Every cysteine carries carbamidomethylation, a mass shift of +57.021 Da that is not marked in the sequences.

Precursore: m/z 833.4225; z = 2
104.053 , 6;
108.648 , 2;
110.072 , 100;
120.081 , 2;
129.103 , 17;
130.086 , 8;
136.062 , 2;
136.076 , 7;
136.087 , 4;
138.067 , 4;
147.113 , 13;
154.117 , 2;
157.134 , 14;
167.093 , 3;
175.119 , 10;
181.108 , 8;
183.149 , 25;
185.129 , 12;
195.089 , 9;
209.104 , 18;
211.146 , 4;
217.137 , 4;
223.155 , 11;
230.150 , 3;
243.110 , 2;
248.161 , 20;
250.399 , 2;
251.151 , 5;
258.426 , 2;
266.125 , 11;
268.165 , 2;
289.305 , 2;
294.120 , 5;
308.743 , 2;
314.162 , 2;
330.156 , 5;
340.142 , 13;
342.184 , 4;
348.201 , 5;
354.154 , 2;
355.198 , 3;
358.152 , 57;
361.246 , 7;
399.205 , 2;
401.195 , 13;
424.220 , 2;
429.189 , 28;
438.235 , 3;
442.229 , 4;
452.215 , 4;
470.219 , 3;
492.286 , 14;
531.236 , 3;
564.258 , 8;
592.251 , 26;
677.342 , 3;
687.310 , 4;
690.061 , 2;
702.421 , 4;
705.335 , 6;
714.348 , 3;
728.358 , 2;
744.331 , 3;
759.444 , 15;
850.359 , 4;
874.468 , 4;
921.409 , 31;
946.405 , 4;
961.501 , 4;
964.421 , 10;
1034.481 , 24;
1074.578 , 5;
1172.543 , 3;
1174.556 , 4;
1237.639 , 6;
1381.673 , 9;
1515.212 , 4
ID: YGHAYISN(deam)GPIMLTK 0.99
Molecular formula: C76H116N18O22S | Mass error: +4.3 ppm | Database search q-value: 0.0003 | Observed mass: 1664.830 Da
Fragment annotation: 110.07 imm. H | 358.15 b3 | 429.19 b4 | 592.25 b5 | 183.15 int PI-CO | 248.16 y2 | 209.10 int HA | 129.10 y1-H2O | 759.44 y7 | 492.29 y4 | 147.11 y1 | 340.14 b3-H2O | 401.20 a4 | 266.13 int GHA | 964.42 b9 | 195.09 int GH | 130.09 y1-NH3 | 564.26 a5 | 181.11 int HA-CO | 361.25 y3 | 136.08 imm. Y | 1237.64 y11 | 705.34 b6 | 104.05 imm. M | 1074.58 y10 | 330.16 a3 | 211.15 int PI | 342.18 int PIM | 702.42 y6 | 946.41 b9-H2O | 961.50 y9 | 1174.56 b11 | 874.47 y8 | 531.24 b10++ | 677.34 a6 | 230.15 y2-H2O | 167.09 int GH-CO | 399.21 int GPIM | 268.17 int GPI

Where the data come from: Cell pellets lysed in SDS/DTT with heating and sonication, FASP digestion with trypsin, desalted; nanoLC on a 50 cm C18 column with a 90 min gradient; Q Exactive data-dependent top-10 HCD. Recorded for this sample: material: cell pellet. The peptides come from proteins digested with trypsin. Instrument used: Q Exactive.